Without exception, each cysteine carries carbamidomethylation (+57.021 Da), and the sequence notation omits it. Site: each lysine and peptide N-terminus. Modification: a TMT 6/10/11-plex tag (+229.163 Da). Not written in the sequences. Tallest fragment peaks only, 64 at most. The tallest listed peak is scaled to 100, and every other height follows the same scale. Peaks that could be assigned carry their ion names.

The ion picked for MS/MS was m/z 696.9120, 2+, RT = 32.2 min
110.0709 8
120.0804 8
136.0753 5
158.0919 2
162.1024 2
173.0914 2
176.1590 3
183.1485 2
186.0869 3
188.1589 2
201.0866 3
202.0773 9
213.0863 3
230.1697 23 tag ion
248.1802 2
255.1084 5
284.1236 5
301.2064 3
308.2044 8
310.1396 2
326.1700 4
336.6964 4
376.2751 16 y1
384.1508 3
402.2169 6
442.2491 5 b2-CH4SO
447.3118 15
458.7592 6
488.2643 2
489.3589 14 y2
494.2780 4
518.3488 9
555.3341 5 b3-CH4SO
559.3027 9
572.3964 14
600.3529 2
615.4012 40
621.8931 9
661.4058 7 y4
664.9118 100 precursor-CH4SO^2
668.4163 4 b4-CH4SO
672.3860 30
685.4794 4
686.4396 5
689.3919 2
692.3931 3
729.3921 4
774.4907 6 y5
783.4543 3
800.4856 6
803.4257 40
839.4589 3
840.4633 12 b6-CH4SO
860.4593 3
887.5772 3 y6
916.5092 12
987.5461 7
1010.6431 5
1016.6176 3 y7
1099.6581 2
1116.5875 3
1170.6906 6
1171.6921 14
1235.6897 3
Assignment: M[Oxidation]EIIGDLK
ID confidence: 90%
Chemical formula: C56[13C]8H111N11[15N]2O18S | Monoisotopic mass: 1391.8100 Da | Precursor error: -0.4 ppm | Share of listed intensity explained: 35% | Cleavages seen: 6 of 7 | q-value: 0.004 | Order not fixed by the main ion series: G5-D6

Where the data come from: The analysed material came from Chryseobacterium sp. P567. Conditions of this sample: strain: WX1; material: cells; time: 24 h; medium: doxycycline degradation medium. Enzyme: trypsin. Fragment spectra were generated by HCD and measured on Orbitrap Exploris 480.